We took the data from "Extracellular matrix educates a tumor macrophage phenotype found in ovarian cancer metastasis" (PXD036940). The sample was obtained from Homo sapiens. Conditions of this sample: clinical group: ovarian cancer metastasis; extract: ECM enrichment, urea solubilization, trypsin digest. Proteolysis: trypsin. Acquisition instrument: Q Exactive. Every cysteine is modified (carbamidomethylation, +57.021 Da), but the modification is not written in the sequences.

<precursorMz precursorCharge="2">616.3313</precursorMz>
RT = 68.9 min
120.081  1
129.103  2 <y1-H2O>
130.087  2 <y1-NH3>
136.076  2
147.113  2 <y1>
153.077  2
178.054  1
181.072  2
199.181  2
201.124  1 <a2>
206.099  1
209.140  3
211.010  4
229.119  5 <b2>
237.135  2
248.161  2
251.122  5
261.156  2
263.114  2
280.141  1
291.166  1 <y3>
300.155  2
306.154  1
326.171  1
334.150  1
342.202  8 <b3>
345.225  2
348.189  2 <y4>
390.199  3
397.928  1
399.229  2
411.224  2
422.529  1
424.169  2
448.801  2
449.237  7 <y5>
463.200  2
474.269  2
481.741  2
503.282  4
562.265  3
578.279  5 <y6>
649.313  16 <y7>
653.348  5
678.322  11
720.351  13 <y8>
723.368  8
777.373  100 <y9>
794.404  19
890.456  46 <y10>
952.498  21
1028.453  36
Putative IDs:
1) LDILGAAETGSGK (0.99)
Formula: C52H90N14O20 | Calculated monoisotopic mass: 1230.6456 Da | Error: +2.0 ppm | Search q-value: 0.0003 | Organism: Homo sapiens | Measured neutral mass: 1230.648 Da